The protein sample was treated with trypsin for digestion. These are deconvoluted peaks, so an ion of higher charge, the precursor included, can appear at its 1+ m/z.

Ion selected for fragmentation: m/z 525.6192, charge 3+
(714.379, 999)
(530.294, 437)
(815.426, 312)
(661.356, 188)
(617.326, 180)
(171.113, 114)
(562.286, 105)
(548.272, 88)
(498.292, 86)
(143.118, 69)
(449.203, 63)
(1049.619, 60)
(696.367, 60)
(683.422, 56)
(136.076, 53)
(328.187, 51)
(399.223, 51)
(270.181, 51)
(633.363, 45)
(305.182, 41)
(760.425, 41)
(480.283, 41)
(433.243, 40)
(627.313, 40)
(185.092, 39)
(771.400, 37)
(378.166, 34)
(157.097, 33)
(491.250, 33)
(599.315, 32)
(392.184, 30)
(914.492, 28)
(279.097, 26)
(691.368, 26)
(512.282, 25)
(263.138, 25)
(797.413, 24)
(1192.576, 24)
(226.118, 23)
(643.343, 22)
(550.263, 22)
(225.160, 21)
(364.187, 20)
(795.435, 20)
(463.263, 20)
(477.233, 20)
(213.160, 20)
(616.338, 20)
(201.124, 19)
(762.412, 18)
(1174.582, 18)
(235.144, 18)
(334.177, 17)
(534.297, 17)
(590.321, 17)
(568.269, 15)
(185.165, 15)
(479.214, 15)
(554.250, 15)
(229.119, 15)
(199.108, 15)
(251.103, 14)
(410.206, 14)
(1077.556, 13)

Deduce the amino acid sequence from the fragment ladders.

A neutral mass of 1573.836 Da follows from the precursor at m/z 525.6192 with charge 3+.

y ions: C-terminus first, starting mass water plus a proton (19.018):
y? 305.182: +286.164 = an open gap
y? 433.243: +128.061 = Q
y? 530.294: +97.051 = P
y? 617.326: +87.032 = S
y? 714.379: +97.053 = P
y? 815.426: +101.047 = T
y? 914.492: +99.066 = V
y? 1077.556: +163.064 = Y
y? 1192.576: +115.020 = D
Step from the final y ion to the whole peptide (MH+): 382.27 = an open gap

Starting from a proton (1.007), the b series reads from the N-terminus:
b2 171.113: +170.106 = tentatively A + V, or G + L/I, order unknown
b3 270.181: +99.068 = V
b5 498.292: +228.111 = tentatively D + L/I, or E + V, or M + P, order unknown
b6 661.356: +163.064 = Y
b7 760.425: +99.069 = V

The complement of y 1192.576 lies 113.09 from b 270.181: L/I

Reading, N- to C-terminus: [gap 170.106]VLDYVTPSPQ[gap 286.164] (unresolved stretches are given as masses). L stands for leucine or isoleucine, which have the same mass.

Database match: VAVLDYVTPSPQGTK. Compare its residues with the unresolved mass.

VA accounts for the 170.106 gap (calc. 170.106).
GTK accounts for the 286.164 gap (calc. 286.164).
Total: 1573.835 Da calculated, 1573.836 Da from the precursor.

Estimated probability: 99%
Assignments:
y7	714.379
y5	530.294
y8	815.426
b6	661.356
y6	617.326
b2	171.113
b5	498.292
a2	143.118
y7-H2O	696.367
imm. Y	136.076
int VLD	328.187
int AVLD	399.223
b3	270.181
a6	633.363
y3	305.182
b7	760.425
b5-H2O	480.283
y4	433.243
int PS	185.092
int DYV	378.166
int PS-CO	157.097
int VLDY	491.250
y6-H2O	599.315
int LDY	392.184
y9	914.492
int DY	279.097
y5-H2O	512.282
int YV	263.138
y8-H2O	797.413
y11	1192.576
int PQ	226.118
b6-H2O	643.343
int YVT	364.187
int VL	213.160
int VT	201.124
y11-H2O	1174.582
int YV-CO	235.144
int PSPQGT	568.269
int VL-CO	185.165
int DYVT	479.214
int LD	229.119
int TP	199.108
int DY-CO	251.103
int PSPQ	410.206
y10	1077.556